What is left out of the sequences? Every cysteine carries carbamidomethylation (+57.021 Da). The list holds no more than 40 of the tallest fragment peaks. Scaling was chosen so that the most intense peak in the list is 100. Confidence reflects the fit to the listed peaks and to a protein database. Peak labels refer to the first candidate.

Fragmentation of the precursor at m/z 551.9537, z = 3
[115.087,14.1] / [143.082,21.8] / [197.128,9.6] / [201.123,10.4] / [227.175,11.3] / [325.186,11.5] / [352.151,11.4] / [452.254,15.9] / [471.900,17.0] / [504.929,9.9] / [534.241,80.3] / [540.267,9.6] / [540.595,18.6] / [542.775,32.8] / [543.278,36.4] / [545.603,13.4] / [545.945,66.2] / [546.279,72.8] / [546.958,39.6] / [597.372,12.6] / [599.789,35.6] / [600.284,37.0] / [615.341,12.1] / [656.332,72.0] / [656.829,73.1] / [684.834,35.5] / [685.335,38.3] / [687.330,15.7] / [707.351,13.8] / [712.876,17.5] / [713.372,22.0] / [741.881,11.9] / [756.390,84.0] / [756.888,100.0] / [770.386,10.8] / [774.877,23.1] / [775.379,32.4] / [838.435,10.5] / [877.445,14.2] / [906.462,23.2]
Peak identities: 599.789 y9 2+; 656.332 y10 2+ +L; 712.876 y11 2+ +I; 756.390 y12 2+ +S; 143.082 b2 +AA; 325.186 b4-H2O; 115.087 a2; 545.945 p-H2O 3+; 546.279 p-NH3 3+; 656.829 y10 2+ M+1; 713.372 y11 2+ M+1; 756.888 y12 2+ M+1
Best candidate: AASILNYQNNSFRR
Conf.: 90%
Molecular formula: C71H112N24O22 | Theoretical neutral mass: 1652.8383 Da | Precursor neutral mass: 1652.839 Da

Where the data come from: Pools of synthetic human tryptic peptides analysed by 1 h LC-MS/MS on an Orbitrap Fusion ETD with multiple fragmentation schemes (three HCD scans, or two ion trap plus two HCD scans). Sample conditions: run type: standard. The fragmentation method was HCD. Source: synthetic peptides.